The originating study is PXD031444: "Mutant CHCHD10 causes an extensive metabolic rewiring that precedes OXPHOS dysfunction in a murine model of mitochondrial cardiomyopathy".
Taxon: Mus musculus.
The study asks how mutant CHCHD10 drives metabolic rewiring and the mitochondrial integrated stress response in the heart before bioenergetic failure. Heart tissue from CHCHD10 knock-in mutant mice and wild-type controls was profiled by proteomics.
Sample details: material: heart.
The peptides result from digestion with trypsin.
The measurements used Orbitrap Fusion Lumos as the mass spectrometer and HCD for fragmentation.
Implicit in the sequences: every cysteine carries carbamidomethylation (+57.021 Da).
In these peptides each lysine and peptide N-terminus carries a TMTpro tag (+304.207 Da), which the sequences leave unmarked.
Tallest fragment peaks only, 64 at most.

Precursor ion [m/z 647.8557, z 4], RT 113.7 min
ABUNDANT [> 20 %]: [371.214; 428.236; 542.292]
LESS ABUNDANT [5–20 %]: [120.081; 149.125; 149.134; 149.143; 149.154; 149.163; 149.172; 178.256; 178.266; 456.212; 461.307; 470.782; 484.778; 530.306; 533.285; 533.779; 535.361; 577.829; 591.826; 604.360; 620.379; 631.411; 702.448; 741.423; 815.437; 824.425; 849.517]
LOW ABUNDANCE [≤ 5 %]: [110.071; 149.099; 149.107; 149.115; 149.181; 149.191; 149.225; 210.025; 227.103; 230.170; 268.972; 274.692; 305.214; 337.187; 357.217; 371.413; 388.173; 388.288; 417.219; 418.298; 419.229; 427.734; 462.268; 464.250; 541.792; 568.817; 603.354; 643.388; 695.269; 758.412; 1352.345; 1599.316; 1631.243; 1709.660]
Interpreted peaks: 120.08 imm. F; 305.21 intact tag; 417.22 y3; 461.31 b2; 530.31 y4; 631.41 b4; 643.39 y5; 702.45 b5; 758.41 y6; 815.44 y7; 849.52 b6
Rank 1: VGIGAFPTEQINEIGDLLQNR [0.90]
Modified residues: only the fixed ones | Mass error: +0.2 ppm | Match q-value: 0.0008 | Protein's organism: Mus musculus | Measured neutral mass: 2587.394 Da | Order not shown by the fragments: V1-G2, I3-G4, P7-I14, Q19-R21